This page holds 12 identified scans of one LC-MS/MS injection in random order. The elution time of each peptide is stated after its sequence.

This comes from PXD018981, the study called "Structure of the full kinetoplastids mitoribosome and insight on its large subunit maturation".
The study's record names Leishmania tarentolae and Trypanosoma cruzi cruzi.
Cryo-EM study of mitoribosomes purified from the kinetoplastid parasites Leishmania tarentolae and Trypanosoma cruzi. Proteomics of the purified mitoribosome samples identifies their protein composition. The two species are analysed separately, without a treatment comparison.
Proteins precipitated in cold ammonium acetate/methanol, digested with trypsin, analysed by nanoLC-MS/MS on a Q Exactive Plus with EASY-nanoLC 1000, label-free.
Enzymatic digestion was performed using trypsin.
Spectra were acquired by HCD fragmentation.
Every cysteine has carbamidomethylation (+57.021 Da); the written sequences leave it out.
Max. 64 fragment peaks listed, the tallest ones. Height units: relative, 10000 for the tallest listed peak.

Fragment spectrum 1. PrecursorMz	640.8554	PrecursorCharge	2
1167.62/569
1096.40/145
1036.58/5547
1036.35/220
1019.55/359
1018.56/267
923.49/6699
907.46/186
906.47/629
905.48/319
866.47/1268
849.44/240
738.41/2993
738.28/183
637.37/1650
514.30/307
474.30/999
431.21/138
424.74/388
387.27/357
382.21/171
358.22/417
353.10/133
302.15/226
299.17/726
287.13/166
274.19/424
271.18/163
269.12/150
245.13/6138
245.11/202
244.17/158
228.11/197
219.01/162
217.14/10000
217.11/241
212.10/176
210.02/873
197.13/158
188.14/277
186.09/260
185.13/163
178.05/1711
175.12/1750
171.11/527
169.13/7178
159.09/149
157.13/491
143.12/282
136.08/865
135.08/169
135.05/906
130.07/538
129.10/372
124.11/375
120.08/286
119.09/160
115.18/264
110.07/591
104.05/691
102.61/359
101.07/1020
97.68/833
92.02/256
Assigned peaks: 175.12 -> y1 +R, 274.19 -> y2 +V, 387.27 -> y3 +L, 474.30 -> y4 +S, 637.37 -> y5 +Y, 738.41 -> y6 +T, 866.47 -> y7 +Q, 923.49 -> y8 +G, 1036.58 -> y9 +L, 1167.62 -> y10 +M, 245.13 -> b2 +LM, 358.22 -> b3 +L, 849.44 -> y7-NH3, 424.74 -> y7-H2O 2+, 905.48 -> y8-H2O, 906.47 -> y8-NH3, 1018.56 -> y9-H2O, 1019.55 -> y9-NH3, 217.14 -> a2, 143.12 -> int(LG-CO), 171.11 -> int(LG), 186.09 -> int(GQ), 269.12 -> int(GQT-H2O), 287.13 -> int(GQT), 299.17 -> int(LGQ), 302.15 -> int(MLG), 101.07 -> Q immonium, 104.05 -> M immonium, 136.08 -> Y immonium
Proposed sequence: LMLGQTYSLVR (confident, 99%)
RT: 109.0 min

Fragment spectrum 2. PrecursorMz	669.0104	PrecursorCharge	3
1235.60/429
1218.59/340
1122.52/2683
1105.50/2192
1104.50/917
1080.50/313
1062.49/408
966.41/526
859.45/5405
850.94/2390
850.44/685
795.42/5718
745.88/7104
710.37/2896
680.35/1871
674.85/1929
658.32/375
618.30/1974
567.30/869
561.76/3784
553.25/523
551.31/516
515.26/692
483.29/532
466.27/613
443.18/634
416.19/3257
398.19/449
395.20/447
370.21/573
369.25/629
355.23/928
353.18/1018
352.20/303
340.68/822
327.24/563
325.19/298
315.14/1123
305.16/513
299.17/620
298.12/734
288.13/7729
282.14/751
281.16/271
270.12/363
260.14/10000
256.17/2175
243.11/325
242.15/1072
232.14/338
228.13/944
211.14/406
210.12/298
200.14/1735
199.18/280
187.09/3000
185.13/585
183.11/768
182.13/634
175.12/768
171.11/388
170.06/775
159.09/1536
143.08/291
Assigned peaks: 175.12 -> y1 +R, 232.14 -> y2 +G, 395.20 -> y3 +Y, 551.31 -> y4 +R, 680.35 -> y5 +E, 340.68 -> y5 2+, 398.19 -> y6 2+ +D, 1122.52 -> y9 +PTE, 561.76 -> y9 2+, 1235.60 -> y10 +L, 618.30 -> y10 2+, 674.85 -> y11 2+ +L, 710.37 -> y12 2+ +A, 745.88 -> y13 2+ +A, 795.42 -> y14 2+ +V, 859.45 -> y15 2+ +Q, 288.13 -> b2 +TW, 416.19 -> b3 +Q, 515.26 -> b4 +V, 1104.50 -> y9-H2O, 1105.50 -> y9-NH3, 553.25 -> y9-NH3 2+, 850.44 -> y15-H2O 2+, 850.94 -> y15-NH3 2+, 270.12 -> b2-H2O, 260.14 -> a2, 143.08 -> int(AA), 171.11 -> int(VA), 185.13 -> int(AL), 200.14 -> int(QV-CO), 211.14 -> int(LP), 228.13 -> int(QV), 242.15 -> int(VAA), 256.17 -> int(AAL), 299.17 -> int(QVA), 315.14 -> int(WQ), 355.23 -> int(VAAL), 369.25 -> int(AALL), 370.21 -> int(QVAA), 443.18 -> int(PTED), 159.09 -> W immonium
Proposed sequence: TWQVAALLPTEDERYGR (confident, 99%)
RT: 123.0 min

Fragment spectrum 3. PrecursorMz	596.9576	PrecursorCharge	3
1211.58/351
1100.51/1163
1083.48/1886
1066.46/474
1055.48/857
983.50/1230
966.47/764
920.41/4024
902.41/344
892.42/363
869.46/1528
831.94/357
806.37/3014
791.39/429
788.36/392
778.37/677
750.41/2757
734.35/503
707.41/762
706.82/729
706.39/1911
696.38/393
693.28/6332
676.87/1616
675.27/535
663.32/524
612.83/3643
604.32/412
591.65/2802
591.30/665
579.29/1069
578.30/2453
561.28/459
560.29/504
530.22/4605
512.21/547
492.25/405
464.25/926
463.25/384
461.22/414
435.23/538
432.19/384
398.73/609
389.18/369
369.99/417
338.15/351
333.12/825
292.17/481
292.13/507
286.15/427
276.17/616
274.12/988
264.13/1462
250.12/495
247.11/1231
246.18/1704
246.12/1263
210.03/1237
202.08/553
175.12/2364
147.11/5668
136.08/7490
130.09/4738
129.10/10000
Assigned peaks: 147.11 -> y1 +K, 246.18 -> y2 +V, 464.25 -> y4 +SM, 578.30 -> y5 +N, 706.39 -> y6 +K, 869.46 -> y7 +Y, 435.23 -> y7 2+, 983.50 -> y8 +N, 492.25 -> y8 2+, 286.15 -> b2 +ER, 530.22 -> b4 +ED, 693.28 -> b5 +Y, 806.37 -> b6 +L, 920.41 -> b7 +N, 1083.48 -> b8 +Y, 1211.58 -> b9 +K, 706.82 -> b11 2+ +NS, 129.10 -> y1-H2O, 130.09 -> y1-NH3, 560.29 -> y5-H2O, 966.47 -> y8-NH3, 512.21 -> b4-H2O, 675.27 -> b5-H2O, 788.36 -> b6-H2O, 902.41 -> b7-H2O, 1066.46 -> b8-NH3, 778.37 -> a6, 1055.48 -> a8, 202.08 -> int(NS), 292.17 -> int(YK), 432.19 -> int(NSMV), 461.22 -> int(KNSM), 136.08 -> Y immonium
Proposed sequence: EREDYLNYKNSMVK (confident, 99%)
RT: 72.0 min

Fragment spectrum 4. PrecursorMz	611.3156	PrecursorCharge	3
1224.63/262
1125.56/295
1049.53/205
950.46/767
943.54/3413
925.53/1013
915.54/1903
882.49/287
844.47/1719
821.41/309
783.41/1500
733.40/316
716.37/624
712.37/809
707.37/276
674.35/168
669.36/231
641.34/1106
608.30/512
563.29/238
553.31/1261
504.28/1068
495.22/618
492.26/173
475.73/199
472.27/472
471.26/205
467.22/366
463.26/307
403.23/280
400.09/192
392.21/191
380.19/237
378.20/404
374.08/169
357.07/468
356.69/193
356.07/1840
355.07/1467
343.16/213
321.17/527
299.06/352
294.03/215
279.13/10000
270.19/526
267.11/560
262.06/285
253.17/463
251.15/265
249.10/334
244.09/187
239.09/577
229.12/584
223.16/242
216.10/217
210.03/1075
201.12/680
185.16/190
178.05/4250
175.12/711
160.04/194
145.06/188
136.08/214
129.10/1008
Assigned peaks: 175.12 -> y1 +R, 403.23 -> y3 +VE, 504.28 -> y4 +T, 641.34 -> y5 +H, 321.17 -> y5 2+, 712.37 -> y6 +A, 356.69 -> y6 2+, 783.41 -> y7 +A, 392.21 -> y7 2+, 882.49 -> y8 +V, 1125.56 -> y10 +NE, 563.29 -> y10 2+, 1224.63 -> y11 +V, 669.36 -> y12 2+ +I, 492.26 -> y13 3+ +H, 229.12 -> b2 +VE, 495.22 -> b4 +EH, 608.30 -> b5 +I, 707.37 -> b6 +V, 821.41 -> b7 +N, 950.46 -> b8 +E, 475.73 -> b8 2+, 1049.53 -> b9 +V, 467.22 -> b8-NH3 2+, 201.12 -> a2, 343.16 -> int(VNE), 380.19 -> int(EHI)
Proposed sequence: VEEHIVNEVAAHTVER (confident, 99%)
RT: 77.6 min

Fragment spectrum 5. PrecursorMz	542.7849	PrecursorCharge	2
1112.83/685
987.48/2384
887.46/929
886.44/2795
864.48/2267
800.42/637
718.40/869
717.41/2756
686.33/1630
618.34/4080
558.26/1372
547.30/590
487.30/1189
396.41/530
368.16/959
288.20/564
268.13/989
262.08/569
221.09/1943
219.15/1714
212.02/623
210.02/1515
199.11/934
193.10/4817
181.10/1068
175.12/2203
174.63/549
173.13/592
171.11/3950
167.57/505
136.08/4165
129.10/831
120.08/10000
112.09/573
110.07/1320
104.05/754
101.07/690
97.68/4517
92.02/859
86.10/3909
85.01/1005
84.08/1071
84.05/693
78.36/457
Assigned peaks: 175.12 -> y1 +R, 288.20 -> y2 +L, 487.30 -> y4 +QA, 618.34 -> y5 +M, 717.41 -> y6 +V, 864.48 -> y7 +F, 221.09 -> b2 +GY, 368.16 -> b3 +F, 193.10 -> a2, 84.05 -> Q-NH3 immonium, 86.10 -> L/I immonium, 101.07 -> Q immonium, 104.05 -> M immonium, 112.09 -> R-NH3 immonium, 120.08 -> F immonium, 136.08 -> Y immonium
Proposed sequence: GYFVMQALR (confident, 99%)
RT: 110.2 min

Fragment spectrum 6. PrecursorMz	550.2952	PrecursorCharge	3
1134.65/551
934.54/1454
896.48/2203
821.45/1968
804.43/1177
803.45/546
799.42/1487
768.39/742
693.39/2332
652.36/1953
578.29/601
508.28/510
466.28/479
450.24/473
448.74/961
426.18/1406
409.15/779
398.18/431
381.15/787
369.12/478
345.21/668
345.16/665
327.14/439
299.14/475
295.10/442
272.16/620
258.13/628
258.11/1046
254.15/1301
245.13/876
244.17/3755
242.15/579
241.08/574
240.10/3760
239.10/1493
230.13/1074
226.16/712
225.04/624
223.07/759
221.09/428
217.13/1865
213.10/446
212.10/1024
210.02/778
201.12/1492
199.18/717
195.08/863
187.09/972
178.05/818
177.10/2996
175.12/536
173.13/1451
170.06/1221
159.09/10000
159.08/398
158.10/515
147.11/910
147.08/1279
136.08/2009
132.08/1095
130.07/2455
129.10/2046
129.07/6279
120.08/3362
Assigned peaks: 147.11 -> y1 +K, 244.17 -> y2 +P, 345.21 -> y3 +T, 508.28 -> y4 +Y, 693.39 -> y6 +GK, 821.45 -> y7 +Q, 934.54 -> y8 +I, 1134.65 -> y10 +SL, 258.11 -> b2 +EQ, 129.10 -> y1-H2O, 226.16 -> y2-H2O, 803.45 -> y7-H2O, 804.43 -> y7-NH3, 240.10 -> b2-H2O, 241.08 -> b2-NH3, 426.18 -> b3-H2O, 254.15 -> int(ASL-H2O), 272.16 -> int(ASL), 345.16 -> int(WAS), 450.24 -> int(GKYT), 136.08 -> Y immonium, 159.09 -> W immonium
Proposed sequence: EQWASLIQGKYTPK (confident, 99%)
RT: 104.2 min

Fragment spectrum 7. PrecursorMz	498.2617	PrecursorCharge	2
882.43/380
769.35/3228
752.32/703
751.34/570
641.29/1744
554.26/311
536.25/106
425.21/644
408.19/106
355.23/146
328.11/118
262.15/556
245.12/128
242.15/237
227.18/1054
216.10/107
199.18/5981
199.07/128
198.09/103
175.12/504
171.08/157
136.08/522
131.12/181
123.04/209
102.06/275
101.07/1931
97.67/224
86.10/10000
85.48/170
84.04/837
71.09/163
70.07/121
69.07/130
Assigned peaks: 175.12 -> y1 +R, 262.15 -> y2 +S, 425.21 -> y3 +Y, 554.26 -> y4 +E, 641.29 -> y5 +S, 769.35 -> y6 +Q, 882.43 -> y7 +I, 227.18 -> b2 +LI, 355.23 -> b3 +Q, 245.12 -> y2-NH3, 408.19 -> y3-NH3, 536.25 -> y4-H2O, 751.34 -> y6-H2O, 752.32 -> y6-NH3, 199.18 -> a2, 198.09 -> int(QS-H2O), 216.10 -> int(QS), 242.15 -> int(IQ), 84.04 -> E-H2O immonium, 86.10 -> L/I immonium, 101.07 -> Q immonium, 102.06 -> E immonium, 136.08 -> Y immonium
Proposed sequence: LIQSEYSR (confident, 99%)
RT: 44.7 min

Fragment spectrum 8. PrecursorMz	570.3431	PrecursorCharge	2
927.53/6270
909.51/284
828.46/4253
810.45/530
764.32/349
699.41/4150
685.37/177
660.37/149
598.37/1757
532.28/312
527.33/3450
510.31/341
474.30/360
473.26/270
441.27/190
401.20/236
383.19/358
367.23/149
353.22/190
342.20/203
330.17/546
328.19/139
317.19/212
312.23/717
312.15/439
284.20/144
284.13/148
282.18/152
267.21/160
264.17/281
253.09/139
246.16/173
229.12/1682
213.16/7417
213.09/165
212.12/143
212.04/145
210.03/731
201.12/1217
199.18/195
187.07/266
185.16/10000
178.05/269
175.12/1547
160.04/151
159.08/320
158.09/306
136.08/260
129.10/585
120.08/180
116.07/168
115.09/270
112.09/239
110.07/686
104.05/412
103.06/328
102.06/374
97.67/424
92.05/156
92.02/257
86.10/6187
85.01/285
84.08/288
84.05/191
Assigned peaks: 175.12 -> y1 +R, 246.16 -> y2 +A, 317.19 -> y3 +A, 527.33 -> y5 +PL, 264.17 -> y5 2+, 598.37 -> y6 +A, 699.41 -> y7 +T, 828.46 -> y8 +E, 927.53 -> y9 +V, 213.16 -> b2 +VI, 312.23 -> b3 +V, 441.27 -> b4 +E, 158.09 -> y1-NH3, 510.31 -> y5-NH3, 810.45 -> y8-H2O, 909.51 -> y9-H2O, 185.16 -> a2, 201.12 -> int(VE-CO), 229.12 -> int(VE), 282.18 -> int(APL), 312.15 -> int(VET-H2O), 330.17 -> int(VET), 342.20 -> int(IVE), 353.22 -> int(APLA), 401.20 -> int(VETA), 84.05 -> E-H2O immonium, 86.10 -> L/I immonium, 102.06 -> E immonium, 112.09 -> R-NH3 immonium
Proposed sequence: VIVETAPLAAR (confident, 99%)
RT: 73.9 min

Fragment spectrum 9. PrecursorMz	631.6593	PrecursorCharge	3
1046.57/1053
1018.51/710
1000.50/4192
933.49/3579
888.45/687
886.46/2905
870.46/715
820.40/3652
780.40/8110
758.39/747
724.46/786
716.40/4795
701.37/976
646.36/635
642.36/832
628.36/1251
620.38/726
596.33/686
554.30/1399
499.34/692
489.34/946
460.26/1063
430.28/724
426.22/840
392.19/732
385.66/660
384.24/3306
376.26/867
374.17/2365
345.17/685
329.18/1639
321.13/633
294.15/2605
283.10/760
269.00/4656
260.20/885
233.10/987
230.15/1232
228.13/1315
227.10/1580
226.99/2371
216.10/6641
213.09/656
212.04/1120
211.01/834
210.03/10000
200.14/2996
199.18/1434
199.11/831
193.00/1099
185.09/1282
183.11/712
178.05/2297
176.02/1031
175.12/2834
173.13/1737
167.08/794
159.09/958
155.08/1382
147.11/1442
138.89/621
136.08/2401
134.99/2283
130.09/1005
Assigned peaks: 147.11 -> y1 +K, 294.15 -> y2 +M[Oxidation], 554.30 -> y4 +FI, 780.40 -> y6 +PE, 228.13 -> b2 +NL, 384.24 -> b3 +R, 701.37 -> b6 +PGY, 758.39 -> b7 +G, 886.46 -> b8 +Q, 1000.50 -> b9 +N, 130.09 -> y1-NH3, 230.15 -> y2-CH4SO, 716.40 -> y6-CH4SO, 200.14 -> a2, 374.17 -> int(PEF), 136.08 -> Y immonium
Proposed sequence: NLRPGYGQNLPEFIM[Oxidation]K (confident, 99%)
RT: 99.4 min

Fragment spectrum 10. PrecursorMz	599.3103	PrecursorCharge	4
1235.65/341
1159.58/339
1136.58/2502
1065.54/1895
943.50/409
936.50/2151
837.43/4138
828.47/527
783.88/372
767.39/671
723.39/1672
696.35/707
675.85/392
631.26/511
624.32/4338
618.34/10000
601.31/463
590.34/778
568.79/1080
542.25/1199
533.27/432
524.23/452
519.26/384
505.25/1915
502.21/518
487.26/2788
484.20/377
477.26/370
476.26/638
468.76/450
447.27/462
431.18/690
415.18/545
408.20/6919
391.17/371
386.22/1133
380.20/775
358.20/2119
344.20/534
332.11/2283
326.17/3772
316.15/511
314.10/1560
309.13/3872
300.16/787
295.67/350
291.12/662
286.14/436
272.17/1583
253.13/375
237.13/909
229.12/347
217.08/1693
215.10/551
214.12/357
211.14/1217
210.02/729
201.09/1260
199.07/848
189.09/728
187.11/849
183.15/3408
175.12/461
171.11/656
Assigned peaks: 175.12 -> y1 +R, 272.17 -> y2 +P, 386.22 -> y3 +N, 487.26 -> y4 +T, 624.32 -> y5 +H, 723.39 -> y6 +V, 837.43 -> y7 +N, 936.50 -> y8 +V, 468.76 -> y8 2+, 1065.54 -> y9 +E, 533.27 -> y9 2+, 1136.58 -> y10 +A, 568.79 -> y10 2+, 1235.65 -> y11 +V, 675.85 -> y12 2+ +D, 783.88 -> y14 2+ +DT, 309.13 -> b3 +NGH, 408.20 -> b4 +V, 505.25 -> b5 +P, 253.13 -> b5 2+, 618.34 -> b6 +L, 358.20 -> b7 2+ +P, 828.47 -> b8 +I, 943.50 -> b9 +D, 1159.58 -> b11 +TD, 291.12 -> b3-H2O, 391.17 -> b4-NH3, 601.31 -> b6-NH3, 380.20 -> a4, 477.26 -> a5, 590.34 -> a6, 171.11 -> int(VA), 183.15 -> int(PL-CO), 187.11 -> int(DV-CO), 189.09 -> int(DT-CO), 199.07 -> int(DT-H2O), 201.09 -> int(AE), 211.14 -> int(PL), 214.12 -> int(VN), 215.10 -> int(DV), 217.08 -> int(DT), 229.12 -> int(ID), 237.13 -> int(HV), 286.14 -> int(DVA), 300.16 -> int(VAE), 314.10 -> int(DTD-H2O), 316.15 -> int(TDV), 326.17 -> int(PID), 332.11 -> int(DTD), 415.18 -> int(DVAE), 431.18 -> int(DTDV), 447.27 -> int(HVPL), 542.25 -> int(PIDTD)
Proposed sequence: NGHVPLPIDTDVAEVNVHTNPR (confident, 99%)
RT: 94.5 min

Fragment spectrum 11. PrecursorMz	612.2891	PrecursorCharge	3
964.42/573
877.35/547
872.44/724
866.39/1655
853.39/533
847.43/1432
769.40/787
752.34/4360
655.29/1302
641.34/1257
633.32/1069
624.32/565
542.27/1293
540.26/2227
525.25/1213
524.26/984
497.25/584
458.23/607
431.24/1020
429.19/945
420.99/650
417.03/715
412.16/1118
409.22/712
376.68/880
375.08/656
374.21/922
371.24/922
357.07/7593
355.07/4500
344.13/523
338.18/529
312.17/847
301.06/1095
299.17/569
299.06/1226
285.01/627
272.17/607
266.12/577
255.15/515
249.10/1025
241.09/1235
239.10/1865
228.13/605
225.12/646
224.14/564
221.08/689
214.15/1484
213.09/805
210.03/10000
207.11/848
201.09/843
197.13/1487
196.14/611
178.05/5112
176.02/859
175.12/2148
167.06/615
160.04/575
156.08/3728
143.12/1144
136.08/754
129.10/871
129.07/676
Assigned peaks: 175.12 -> y1 +R, 338.18 -> y2 +Y, 409.22 -> y3 +A, 540.26 -> y4 +M, 655.29 -> y5 +D, 752.34 -> y6 +P, 376.68 -> y6 2+, 866.39 -> y7 +N, 266.12 -> b2 +QH, 429.19 -> b3 +Y, 542.27 -> b4 +I, 641.34 -> b5 +V, 769.40 -> b6 +Q, 249.10 -> b2-NH3, 412.16 -> b3-NH3, 524.26 -> b4-H2O, 525.25 -> b4-NH3, 624.32 -> b5-NH3, 312.17 -> b5-H2O 2+, 299.17 -> int(VQA), 344.13 -> int(PDM), 136.08 -> Y immonium
Proposed sequence: QHYIVQAENPDMAYR (confident, 99%)
RT: 79.5 min

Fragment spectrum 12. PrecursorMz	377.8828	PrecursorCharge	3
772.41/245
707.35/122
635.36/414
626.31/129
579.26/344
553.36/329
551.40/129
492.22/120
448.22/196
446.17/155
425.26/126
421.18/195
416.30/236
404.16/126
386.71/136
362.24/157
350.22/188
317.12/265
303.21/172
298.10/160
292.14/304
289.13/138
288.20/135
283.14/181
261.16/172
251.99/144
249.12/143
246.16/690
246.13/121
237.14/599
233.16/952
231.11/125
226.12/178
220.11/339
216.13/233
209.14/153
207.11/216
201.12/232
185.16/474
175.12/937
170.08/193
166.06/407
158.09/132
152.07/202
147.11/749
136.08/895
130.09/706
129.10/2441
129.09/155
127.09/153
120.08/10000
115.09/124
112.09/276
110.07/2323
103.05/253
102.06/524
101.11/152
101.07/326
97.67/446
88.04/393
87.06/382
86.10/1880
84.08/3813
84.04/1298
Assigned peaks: 147.11 -> y1 +K, 362.24 -> y3 +SK, 635.36 -> y5 +CL, 772.41 -> y6 +H, 386.71 -> y6 2+, 261.16 -> b2 +FL, 129.10 -> y1-H2O, 130.09 -> y1-NH3, 233.16 -> a2, 201.12 -> int(LS), 209.14 -> int(VH-CO), 216.13 -> int(SK), 237.14 -> int(VH), 298.10 -> int(HC), 350.22 -> int(LVH), 84.08 -> K-NH3 immonium, 86.10 -> L/I immonium, 101.11 -> K immonium, 110.07 -> H immonium, 120.08 -> F immonium
Proposed sequence: FLVHCLSKK (confident, 99%)
RT: 44.5 min